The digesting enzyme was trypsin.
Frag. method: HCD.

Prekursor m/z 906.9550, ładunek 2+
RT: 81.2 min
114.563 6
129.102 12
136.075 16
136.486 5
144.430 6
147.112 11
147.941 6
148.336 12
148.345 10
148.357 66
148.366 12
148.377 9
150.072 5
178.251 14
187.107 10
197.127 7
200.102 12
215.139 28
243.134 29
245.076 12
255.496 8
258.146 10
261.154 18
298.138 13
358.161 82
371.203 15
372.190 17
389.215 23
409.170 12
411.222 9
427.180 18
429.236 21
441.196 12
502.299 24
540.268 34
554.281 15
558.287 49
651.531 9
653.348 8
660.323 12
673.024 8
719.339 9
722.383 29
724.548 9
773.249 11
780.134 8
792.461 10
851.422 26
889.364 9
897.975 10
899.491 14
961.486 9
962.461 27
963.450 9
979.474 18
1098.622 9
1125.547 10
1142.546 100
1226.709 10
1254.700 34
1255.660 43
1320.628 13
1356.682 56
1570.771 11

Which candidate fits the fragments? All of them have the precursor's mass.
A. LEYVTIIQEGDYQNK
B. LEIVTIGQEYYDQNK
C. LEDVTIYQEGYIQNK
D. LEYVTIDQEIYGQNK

Answer: C
Matched b and y ions stand at 6 for A, 5 for B, 13 for C and 8 for D.

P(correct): 99%
Peaks accounted for: y1 = 147.112, y2 = 261.154, y3 = 389.215, y4 = 502.299, y6 = 722.383, y7 = 851.422, y8 = 979.474, y9 = 1142.546, y11 = 1356.682, y13 = 1570.771, b2 = 243.134, b3 = 358.161, b5 = 558.287, y1-H2O = 129.102, y3-H2O = 371.203, y3-NH3 = 372.190, y8-H2O = 961.486, y8-NH3 = 962.461, b5-H2O = 540.268, b6-H2O = 653.348, a2 = 215.139, int. ED = 245.076, int. DVTI = 429.236, Y immonium = 136.075